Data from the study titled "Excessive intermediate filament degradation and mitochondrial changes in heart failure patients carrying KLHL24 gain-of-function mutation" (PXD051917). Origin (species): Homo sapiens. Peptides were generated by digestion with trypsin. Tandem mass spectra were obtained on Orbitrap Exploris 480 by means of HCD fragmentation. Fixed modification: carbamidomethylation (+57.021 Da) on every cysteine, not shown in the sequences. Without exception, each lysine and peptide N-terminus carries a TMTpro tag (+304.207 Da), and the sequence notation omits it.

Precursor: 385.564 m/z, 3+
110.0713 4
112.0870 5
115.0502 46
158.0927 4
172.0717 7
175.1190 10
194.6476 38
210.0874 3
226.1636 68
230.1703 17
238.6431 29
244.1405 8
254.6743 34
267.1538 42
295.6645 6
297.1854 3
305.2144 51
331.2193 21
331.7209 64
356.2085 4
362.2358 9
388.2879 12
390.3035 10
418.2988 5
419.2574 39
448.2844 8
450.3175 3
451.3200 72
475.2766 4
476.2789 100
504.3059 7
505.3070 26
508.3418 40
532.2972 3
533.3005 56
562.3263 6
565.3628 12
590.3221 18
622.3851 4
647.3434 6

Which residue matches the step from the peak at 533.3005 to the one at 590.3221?
Between the peaks lies a gap of 57.0216, matching glycine (G), for which the residue mass is 57.0215.

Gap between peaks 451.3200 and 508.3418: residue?
The difference is 57.0218, which corresponds to glycine (G), residue mass 57.0215.

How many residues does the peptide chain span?
It contains 8 residues.

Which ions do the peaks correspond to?
451.3200: y1 +K, 226.1636: y1++, 508.3418: y2 +G, 254.6743: y2++, 565.3628: y3 +G, 622.3851: y4 +G, 362.2358: b1 +G, 419.2574: b2 +G, 476.2789: b3 +G, 533.3005: b4 +G, 590.3221: b5 +G, 647.3434: b6 +G, 448.2844: a3, 505.3070: a4, 562.3263: a5, 115.0502: int. GG, 172.0717: int. GGG, 305.2144: cleaved tag

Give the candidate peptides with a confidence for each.
1. GGGGGGGK, probability 0.98

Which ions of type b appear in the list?
b1, b2, b3, b4, b5 and b6.